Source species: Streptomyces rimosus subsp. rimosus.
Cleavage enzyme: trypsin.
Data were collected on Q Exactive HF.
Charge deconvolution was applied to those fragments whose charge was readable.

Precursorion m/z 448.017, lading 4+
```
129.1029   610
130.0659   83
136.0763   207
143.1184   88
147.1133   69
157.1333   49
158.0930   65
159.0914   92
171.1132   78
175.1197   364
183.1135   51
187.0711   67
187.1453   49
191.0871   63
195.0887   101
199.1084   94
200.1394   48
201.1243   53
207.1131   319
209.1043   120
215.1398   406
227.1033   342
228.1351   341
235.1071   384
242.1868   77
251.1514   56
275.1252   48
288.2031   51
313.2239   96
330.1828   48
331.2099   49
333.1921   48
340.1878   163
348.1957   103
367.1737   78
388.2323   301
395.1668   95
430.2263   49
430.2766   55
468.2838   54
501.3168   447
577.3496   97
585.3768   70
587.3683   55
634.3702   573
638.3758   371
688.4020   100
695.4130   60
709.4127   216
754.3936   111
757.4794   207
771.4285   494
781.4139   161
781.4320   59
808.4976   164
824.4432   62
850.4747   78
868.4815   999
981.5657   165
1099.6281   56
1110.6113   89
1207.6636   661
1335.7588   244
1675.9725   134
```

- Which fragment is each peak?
  175.12  y(1)
331.21  y(3)
430.28  y(4)
577.35  y(5)
634.37  y(6)
771.43  y(7)
868.48  y(8)
981.57  y(9)
1110.61  y(10)
1207.66  y(11)
1335.76  y(12)
1675.97  y(16)
171.11  b(2)
228.14  b(3)
808.50  b(8)
158.09  y(1)-NH3
143.12  a(2)
200.14  a(3)
195.09  internal HG
199.11  internal PE-CO
227.10  internal PE
242.19  internal LK
340.19  internal PEL
468.28  internal LKPE

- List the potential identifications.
  IGGLLKPELPHGFVGVR (confidence 0.99)